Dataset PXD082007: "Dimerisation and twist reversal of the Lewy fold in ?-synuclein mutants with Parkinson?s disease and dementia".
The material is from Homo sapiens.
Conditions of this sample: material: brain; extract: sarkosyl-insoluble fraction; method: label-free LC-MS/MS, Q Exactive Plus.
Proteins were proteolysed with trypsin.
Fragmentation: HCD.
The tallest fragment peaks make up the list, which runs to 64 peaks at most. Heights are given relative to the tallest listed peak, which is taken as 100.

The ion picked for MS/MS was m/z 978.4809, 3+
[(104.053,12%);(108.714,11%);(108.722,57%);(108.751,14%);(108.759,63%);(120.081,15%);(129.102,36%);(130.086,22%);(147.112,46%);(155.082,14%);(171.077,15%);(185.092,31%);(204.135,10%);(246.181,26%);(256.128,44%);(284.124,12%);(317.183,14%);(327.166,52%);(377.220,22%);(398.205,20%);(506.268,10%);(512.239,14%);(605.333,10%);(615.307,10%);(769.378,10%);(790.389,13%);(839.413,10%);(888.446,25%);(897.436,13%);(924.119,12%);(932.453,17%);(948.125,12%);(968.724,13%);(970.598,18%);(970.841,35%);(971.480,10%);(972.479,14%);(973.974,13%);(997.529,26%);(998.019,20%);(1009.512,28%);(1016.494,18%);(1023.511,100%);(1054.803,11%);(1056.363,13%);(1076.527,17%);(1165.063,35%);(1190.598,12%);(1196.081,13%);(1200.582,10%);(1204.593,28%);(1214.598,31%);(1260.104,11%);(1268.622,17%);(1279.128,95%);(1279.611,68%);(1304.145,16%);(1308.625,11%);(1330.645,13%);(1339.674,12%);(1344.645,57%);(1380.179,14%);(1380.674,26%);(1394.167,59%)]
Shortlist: {"[+42.0106]-AAAAAQGGGGGEPRRTEGVGPGVPGEVEMVK": "90%"}
Chemical formula: C122H201N39O43S; Theoretical neutral mass: 2932.4461 Da; Mass error: -8.6 ppm; Matched intensity: 60%; Bond coverage: 14 of 30; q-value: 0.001; Protein match: Mitogen-activated protein kinase 3 (MAPK3, P27361); Order not shown by the fragments: A1-A2, G7-E12, P13-E17, G18-G22, P24-E26
Annotated peaks: 147.112 (y1 +K); 246.181 (y2 +V); 377.220 (y3 +M); 506.268 (y4 +E); 605.333 (y5 +V); 888.446 (y8 +PGE); 997.529 (y19^2+); 1204.593 (y25^2+); 1268.622 (y26^2+ +Q); 1304.145 (y27^2+ +A); 1339.674 (y28^2+ +A); 185.092 (b2 +[+42.0106]-AA); 256.128 (b3 +A); 327.166 (b4 +A); 398.205 (b5 +A); 790.389 (b17^2+); 973.974 (b22^2+); 1023.511 (b23^2+ +V); 1165.063 (b26^2+ +PGE); 1214.598 (b27^2+ +V); 1279.128 (b28^2+ +E); 1344.645 (b29^2+ +M); 1394.167 (b30^2+ +V); 129.102 (y1-18); 130.086 (y1-17); 1196.081 (y25-17^2+); 1260.104 (y26-17^2+); 1330.645 (y28-18^2+); 972.479 (prec-18^3+); 155.082 (internal GP); 284.124 (internal GEP); 104.053 (Imm-M)